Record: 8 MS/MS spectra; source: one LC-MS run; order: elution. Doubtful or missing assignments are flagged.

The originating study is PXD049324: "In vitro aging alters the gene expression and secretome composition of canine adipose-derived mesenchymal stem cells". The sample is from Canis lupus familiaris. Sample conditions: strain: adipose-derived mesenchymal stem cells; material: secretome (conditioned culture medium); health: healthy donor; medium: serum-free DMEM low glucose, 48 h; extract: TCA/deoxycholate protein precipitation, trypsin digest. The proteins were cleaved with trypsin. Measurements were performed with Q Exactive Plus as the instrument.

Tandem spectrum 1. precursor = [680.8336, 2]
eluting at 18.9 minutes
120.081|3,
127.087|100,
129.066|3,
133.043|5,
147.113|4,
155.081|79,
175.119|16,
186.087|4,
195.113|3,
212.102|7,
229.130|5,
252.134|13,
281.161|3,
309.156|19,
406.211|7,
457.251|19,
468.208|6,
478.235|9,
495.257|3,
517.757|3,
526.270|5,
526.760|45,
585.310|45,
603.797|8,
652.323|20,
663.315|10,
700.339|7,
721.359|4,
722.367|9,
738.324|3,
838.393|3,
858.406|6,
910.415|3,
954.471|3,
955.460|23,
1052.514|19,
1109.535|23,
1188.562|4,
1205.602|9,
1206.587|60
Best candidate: GPPGPPGTN(deam)GAPGQR
How sure: 0.99
PTMs: deamidation on N9
Protein: Collagen type III alpha 1 chain (COL3A1, A0A8C0MYN9)
Stretches of unproven order: G7-T8, G10-A11, P12-Q14
Interpreted peaks: 175.119 (y1), 457.251 (y4), 585.310 (y6), 700.339 (y7), 858.406 (y9), 955.460 (y10), 478.235 (y10²⁺), 1052.514 (y11), 526.760 (y11²⁺), 1109.535 (y12), 1206.587 (y13), 603.797 (y13²⁺), 652.323 (y14²⁺), 155.081 (b2), 252.134 (b3), 309.156 (b4), 406.211 (b5), 517.757 (y11-H2O²⁺), 127.087 (a2), 281.161 (a4), 129.066 (internal-GA), 186.087 (internal-GQ), 195.113 (internal-PP), 468.208 (internal-PPGTN(deam))

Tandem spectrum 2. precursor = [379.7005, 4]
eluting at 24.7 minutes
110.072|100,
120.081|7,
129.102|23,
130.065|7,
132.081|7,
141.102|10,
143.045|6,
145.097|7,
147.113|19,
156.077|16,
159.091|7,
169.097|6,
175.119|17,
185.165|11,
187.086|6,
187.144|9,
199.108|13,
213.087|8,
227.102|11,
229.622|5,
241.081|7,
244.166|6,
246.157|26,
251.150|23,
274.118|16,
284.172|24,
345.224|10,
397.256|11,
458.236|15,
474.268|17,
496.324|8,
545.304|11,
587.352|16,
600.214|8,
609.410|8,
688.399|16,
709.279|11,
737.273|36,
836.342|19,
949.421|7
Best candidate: APEEEDHVLVLHK
How sure: 0.99
PTMs: none
Protein: Protein disulfide-isomerase (P4HB, A0A8C0RUF5)
Stretches of unproven order: A1-P2, E5-V8
Interpreted peaks: 147.113 (y1), 284.172 (y2), 397.256 (y3), 496.324 (y4), 609.410 (y5), 545.304 (y9²⁺), 169.097 (b2), 129.102 (y1-H2O), 141.102 (a2), 600.214 (internal-PEEED), 737.273 (internal-PEEEDH), 110.072 (imm H)

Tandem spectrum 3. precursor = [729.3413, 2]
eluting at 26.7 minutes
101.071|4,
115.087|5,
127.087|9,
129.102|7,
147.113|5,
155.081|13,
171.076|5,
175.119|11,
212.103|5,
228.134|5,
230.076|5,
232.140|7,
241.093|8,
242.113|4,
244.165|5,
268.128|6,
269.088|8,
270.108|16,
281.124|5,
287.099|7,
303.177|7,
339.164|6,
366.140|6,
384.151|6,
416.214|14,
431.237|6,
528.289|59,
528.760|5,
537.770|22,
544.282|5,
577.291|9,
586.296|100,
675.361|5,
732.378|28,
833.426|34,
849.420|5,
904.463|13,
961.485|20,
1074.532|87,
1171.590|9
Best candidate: GDGGPP(ox)GATGFPGAAGR
How sure: 0.90
PTMs: oxidation on P6
Protein: Collagen alpha-2(I) chain (COL1A2, O46392)
Stretches of unproven order: G1-G3, G13-A14
Interpreted peaks: 175.119 (y1), 232.140 (y2), 303.177 (y3), 431.237 (y5), 528.289 (y6), 675.361 (y7), 732.378 (y8), 833.426 (y9), 904.463 (y10), 961.485 (y11), 1074.532 (y12), 537.770 (y12²⁺), 1171.590 (y13), 586.296 (y13²⁺), 230.076 (b3), 287.099 (b4), 384.151 (b5), 528.760 (y12-H2O²⁺), 577.291 (y13-H2O²⁺), 269.088 (b4-H2O), 366.140 (b5-H2O), 127.087 (internal-GP-CO), 155.081 (internal-GP), 171.076 (internal-P(ox)G), 212.103 (internal-GGP), 242.113 (internal-P(ox)GA), 268.128 (internal-GPP(ox)), 339.164 (internal-PP(ox)GA)

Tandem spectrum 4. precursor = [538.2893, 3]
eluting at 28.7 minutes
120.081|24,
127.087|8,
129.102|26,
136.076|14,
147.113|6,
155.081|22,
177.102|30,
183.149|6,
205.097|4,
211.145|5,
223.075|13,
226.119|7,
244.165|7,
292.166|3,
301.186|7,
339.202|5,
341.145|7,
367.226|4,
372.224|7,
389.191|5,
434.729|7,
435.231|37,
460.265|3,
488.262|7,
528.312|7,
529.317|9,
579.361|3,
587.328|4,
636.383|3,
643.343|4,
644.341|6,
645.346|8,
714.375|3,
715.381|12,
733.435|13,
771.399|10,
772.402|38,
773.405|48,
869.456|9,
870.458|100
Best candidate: C(triox)VYKPLQPGPHVVK
How sure: 0.35
Interpreted peaks: 147.113 (y1), 579.361 (y5), 636.383 (y6), 733.435 (y7), 129.102 (y1-H2O), 223.075 (a2), 136.076 (imm Y)

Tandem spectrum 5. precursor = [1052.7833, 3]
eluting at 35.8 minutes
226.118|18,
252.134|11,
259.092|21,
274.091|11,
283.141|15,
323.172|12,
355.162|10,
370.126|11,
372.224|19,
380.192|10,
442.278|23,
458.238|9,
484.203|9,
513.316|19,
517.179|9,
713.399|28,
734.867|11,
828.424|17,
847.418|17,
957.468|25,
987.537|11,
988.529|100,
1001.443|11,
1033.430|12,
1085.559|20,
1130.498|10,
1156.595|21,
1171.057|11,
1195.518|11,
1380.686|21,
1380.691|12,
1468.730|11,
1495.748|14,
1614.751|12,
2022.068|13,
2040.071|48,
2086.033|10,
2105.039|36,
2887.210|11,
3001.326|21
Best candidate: GPPQEEEEEEEEEEEEAAKEDAEAPGIR as its M+1 isotope
How sure: 0.90
PTMs: none
Stretches of unproven order: G1-P3, E14-A17, A22-E23, P25-R28
Interpreted peaks: 442.278 (y4), 513.316 (y5), 713.399 (y7), 828.424 (y8), 957.468 (y9), 1085.559 (y10), 1156.595 (y11), 1614.751 (y15), 1001.443 (y18²⁺), 1130.498 (y20²⁺), 252.134 (b3), 380.192 (b4), 2887.210 (y25-NH3), 226.118 (internal-APG), 323.172 (internal-PPQ), 355.162 (internal-PQE), 484.203 (internal-PQEE), 517.179 (internal-EEEE)

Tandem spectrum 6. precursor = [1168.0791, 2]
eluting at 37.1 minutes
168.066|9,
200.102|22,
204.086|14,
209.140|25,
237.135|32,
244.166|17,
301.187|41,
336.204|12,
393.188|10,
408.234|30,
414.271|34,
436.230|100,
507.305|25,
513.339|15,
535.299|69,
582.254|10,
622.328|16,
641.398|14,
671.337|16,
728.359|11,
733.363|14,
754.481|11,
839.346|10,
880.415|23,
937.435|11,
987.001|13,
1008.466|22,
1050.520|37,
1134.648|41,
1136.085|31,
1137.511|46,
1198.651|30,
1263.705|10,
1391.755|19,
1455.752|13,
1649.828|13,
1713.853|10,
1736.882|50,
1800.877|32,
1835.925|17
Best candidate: AQVHVSEEGAEPEAM(ox)LQVLGPK
How sure: 0.95
Not ruled out: AQVHVSEEGAEP(ox)EAMLQVLGPK, 0.05
PTMs: oxidation on M15
Protein: Gelsolin (GSN, A0A8I3P0N3)
Stretches of unproven order: A1-Q2, V3-H4, P12-M15, P21-K22
Interpreted peaks under the best match: 244.166 (y2), 301.187 (y3), 414.271 (y4), 513.339 (y5), 641.398 (y6), 754.481 (y7), 1198.651 (y11), 1455.752 (y14), 1713.853 (y16), 1800.877 (y17), 200.102 (b2), 436.230 (b4), 535.299 (b5), 622.328 (b6), 880.415 (b8), 937.435 (b9), 1008.466 (b10), 1137.511 (b11), 1134.648 (y11-CH4SO), 1391.755 (y14-CH4SO), 1649.828 (y16-CH4SO), 1736.882 (y17-CH4SO), 733.363 (b7-H2O), 408.234 (a4), 507.305 (a5), 1136.085 (p-CH4SO²⁺), 209.140 (internal-VH-CO), 237.135 (internal-VH), 336.204 (internal-VHV)

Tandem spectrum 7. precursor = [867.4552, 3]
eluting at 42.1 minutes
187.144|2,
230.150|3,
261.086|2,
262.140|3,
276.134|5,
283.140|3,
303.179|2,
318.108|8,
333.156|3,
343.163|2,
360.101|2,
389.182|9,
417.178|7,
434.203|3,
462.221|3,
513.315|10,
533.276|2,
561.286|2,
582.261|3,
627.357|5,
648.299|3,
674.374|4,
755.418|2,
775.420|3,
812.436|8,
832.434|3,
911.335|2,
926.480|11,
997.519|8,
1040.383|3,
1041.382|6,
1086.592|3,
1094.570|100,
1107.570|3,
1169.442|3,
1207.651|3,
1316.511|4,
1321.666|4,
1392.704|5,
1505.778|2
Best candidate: TKTETITGFQVDAIPANGQNPIQR as its M+1 isotope
How sure: 0.99
PTMs: none
Stretches of unproven order: T1-K2, T3-T5, F9-Q10, V11-D12, P21-I22, Q23-R24
Interpreted peaks: 303.179 (y2), 513.315 (y4), 627.357 (y5), 755.418 (y6), 812.436 (y7), 926.480 (y8), 997.519 (y9), 1094.570 (y10), 1207.651 (y11), 230.150 (b2), 561.286 (b5), 674.374 (b6), 775.420 (b7), 832.434 (b8), 1107.570 (b10), 1321.666 (b12), 1392.704 (b13), 1505.778 (b14), 276.134 (internal-FQ), 283.140 (internal-PAN), 333.156 (internal-GFQ), 343.163 (internal-QVD), 434.203 (internal-TGFQ), 582.261 (internal-PANGQN)

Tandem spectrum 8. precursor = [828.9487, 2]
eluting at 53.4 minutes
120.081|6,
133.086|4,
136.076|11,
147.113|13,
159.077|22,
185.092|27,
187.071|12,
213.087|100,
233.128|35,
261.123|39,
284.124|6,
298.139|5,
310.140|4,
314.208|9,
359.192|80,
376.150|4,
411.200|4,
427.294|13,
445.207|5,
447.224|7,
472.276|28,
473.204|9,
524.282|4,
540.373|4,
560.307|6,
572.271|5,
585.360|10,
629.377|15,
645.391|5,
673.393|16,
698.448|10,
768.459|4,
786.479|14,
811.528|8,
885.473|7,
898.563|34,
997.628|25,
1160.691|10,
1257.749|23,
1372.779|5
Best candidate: DAPDPYVSLLLLPDK as its M+1 isotope
How sure: 0.99
PTMs: none
Stretches of unproven order: D1-A2, P13-D14
Interpreted peaks: 147.113 (y1), 359.192 (y3), 472.276 (y4), 585.360 (y5), 698.448 (y6), 811.528 (y7), 898.563 (y8), 997.628 (y9), 1160.691 (y10), 1257.749 (y11), 629.377 (y11²⁺), 1372.779 (y12), 187.071 (b2), 284.124 (b3), 159.077 (a2), 185.092 (internal-PD-CO), 213.087 (internal-PD), 233.128 (internal-PY-CO), 261.123 (internal-PY), 310.140 (internal-PDP), 314.208 (internal-SLL), 376.150 (internal-DPY), 427.294 (internal-SLLL), 447.224 (internal-PYVS), 473.204 (internal-PDPY), 560.307 (internal-PYVSL), 572.271 (internal-PDPYV), 673.393 (internal-PYVSLL), 136.076 (imm Y)